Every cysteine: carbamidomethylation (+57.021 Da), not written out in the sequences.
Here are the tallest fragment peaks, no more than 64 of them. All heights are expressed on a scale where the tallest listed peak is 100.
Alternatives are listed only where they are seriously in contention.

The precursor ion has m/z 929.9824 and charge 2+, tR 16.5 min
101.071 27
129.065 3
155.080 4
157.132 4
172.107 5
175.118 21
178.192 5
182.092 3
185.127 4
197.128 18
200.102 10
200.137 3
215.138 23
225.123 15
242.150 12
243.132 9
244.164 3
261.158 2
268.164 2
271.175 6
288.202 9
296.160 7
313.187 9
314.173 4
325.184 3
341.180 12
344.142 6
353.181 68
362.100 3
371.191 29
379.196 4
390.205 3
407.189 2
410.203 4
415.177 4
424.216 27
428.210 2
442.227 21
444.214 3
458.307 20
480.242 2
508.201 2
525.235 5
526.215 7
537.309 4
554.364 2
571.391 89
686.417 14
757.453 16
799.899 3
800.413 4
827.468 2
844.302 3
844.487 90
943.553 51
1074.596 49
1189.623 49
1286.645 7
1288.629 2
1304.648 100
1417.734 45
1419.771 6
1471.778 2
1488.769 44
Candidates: {"ELQALDDMVSADIGILR": 0.99}
Precursor error: -0.2 ppm
Backbone bonds with an ion: 14 of 16
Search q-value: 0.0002
Measured neutral mass: 1857.950 Da
Order taken from the database: E1-L2, G14-I15
Fragment matches:
101.071 27 immonium Q
129.065 3 none
155.080 4 none
157.132 4 internal-AL-28
172.107 5 internal-QA-28
175.118 21 y1
178.192 5 none
182.092 3 none
185.127 4 internal-AL
197.128 18 none
200.102 10 internal-QA
200.137 3 none
215.138 23 a2
225.123 15 b2-18
242.150 12 internal-LQ
243.132 9 b2
244.164 3 none
261.158 2 none
268.164 2 none
271.175 6 y2-17
288.202 9 y2
296.160 7 none
313.187 9 internal-LQA
314.173 4 none
325.184 3 none
341.180 12 none
344.142 6 internal-LDD
353.181 68 b3-18
362.100 3 internal-DDM
371.191 29 b3
379.196 4 none
390.205 3 none
407.189 2 none
410.203 4 none
415.177 4 none
424.216 27 b4-18
428.210 2 internal-QALD
442.227 21 b4
444.214 3 none
458.307 20 y4
480.242 2 none
508.201 2 none
525.235 5 none
526.215 7 none
537.309 4 none
554.364 2 y5-17
571.391 89 y5
686.417 14 y6
757.453 16 y7
799.899 3 none
800.413 4 none
827.468 2 none
844.302 3 none
844.487 90 y8
943.553 51 y9
1074.596 49 y10
1189.623 49 y11
1286.645 7 y12-18
1288.629 2 none
1304.648 100 y12
1417.734 45 y13
1419.771 6 none
1471.778 2 none
1488.769 44 y14

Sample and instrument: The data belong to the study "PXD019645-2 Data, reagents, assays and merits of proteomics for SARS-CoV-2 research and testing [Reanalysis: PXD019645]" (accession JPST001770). Enzyme: trypsin. The peptides were measured on Orbitrap Fusion Lumos.